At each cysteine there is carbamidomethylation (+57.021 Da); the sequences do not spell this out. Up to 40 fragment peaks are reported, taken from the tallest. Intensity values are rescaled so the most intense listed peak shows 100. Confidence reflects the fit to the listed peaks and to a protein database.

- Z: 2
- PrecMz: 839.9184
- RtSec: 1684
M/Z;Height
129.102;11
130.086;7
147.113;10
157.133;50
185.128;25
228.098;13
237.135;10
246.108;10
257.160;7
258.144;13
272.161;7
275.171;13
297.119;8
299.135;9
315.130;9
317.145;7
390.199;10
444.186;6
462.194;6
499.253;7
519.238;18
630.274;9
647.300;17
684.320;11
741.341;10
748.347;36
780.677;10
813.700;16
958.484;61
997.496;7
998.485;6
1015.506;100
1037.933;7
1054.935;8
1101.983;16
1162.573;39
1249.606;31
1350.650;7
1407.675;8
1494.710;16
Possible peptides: {"AISGTSFGPLTQEDQK": "high, 99%"}
Modified residues: none
Formula: C72H115N19O27
Monoisotopic mass: 1677.8210 Da
Share of listed intensity explained: 82%
Bond coverage: 13 of 15
Peak labels: 129.102 y1-H2O; 130.086 y1-NH3; 147.113 y1; 157.133 a2; 185.128 b2; 228.098 int(SGT-H2O); 246.108 int(SGT); 257.160 y2-H2O; 258.144 y2-NH3; 272.161 b3; 275.171 y2; 390.199 y3; 499.253 b6-H2O; 519.238 y4; 630.274 y5-NH3; 647.300 y5; 684.320 int(PLTQED); 748.347 y6; 958.484 y8; 997.496 y9-H2O; 998.485 y9-NH3; 1015.506 y9; 1162.573 y10; 1249.606 y11; 1350.650 y12; 1407.675 y13; 1494.710 y14

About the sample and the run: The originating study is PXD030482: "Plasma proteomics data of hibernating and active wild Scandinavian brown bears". The sample derives from Ursus arctos arctos. The protein sample was treated with trypsin for digestion. Precursors were fragmented using HCD; instrument: Q Exactive HF.